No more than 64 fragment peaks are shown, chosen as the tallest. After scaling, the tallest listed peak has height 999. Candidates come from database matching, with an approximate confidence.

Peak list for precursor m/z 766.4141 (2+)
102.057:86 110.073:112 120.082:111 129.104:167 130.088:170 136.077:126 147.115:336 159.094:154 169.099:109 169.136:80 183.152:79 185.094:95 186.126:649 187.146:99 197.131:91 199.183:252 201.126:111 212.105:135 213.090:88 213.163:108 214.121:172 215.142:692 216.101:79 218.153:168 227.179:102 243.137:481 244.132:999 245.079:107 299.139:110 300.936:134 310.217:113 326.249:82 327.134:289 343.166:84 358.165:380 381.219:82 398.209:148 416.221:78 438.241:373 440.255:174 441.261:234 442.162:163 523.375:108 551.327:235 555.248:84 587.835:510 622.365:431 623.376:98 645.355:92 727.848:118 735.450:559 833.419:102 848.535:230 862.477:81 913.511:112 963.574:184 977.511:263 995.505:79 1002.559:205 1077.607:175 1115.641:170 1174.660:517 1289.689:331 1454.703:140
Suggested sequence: LEDPNDILALGYAK
Match confidence: 99%
Modifications: none
Elemental formula: C69H110N16O23
Precursor mass error: +13.5 ppm
Explained intensity: 57%
Backbone bonds with an ion: 11 of 13
Peaks accounted for: E immonium = 102.06 | y1-H2O = 129.10 | y1-NH3 = 130.09 | Y immonium = 136.08 | y1 = 147.12 | internal-DP-CO = 185.09 | internal-IL-CO = 199.18 | y2-NH3 = 201.13 | internal-PN = 212.11 | internal-DP = 213.09 | a2 = 215.14 | y2 = 218.15 | internal-IL = 227.18 | b2 = 243.14 | internal-ED = 245.08 | internal-DPN = 327.13 | internal-NDI = 343.17 | b3 = 358.17 | y3 = 381.22 | y4 = 438.24 | internal-DPND = 442.16 | y5 = 551.33 | y11++ = 587.84 | y6 = 622.37 | y12++ = 645.36 | y7 = 735.45 | y8 = 848.54 | y10 = 1077.61 | y11 = 1174.66 | y12 = 1289.69

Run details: Experimental condition: material: bacterial cells; medium: meat simulation medium; time: exponential growth phase. For digestion, trypsin was used. Instrument: Q Exactive HF-X, HCD.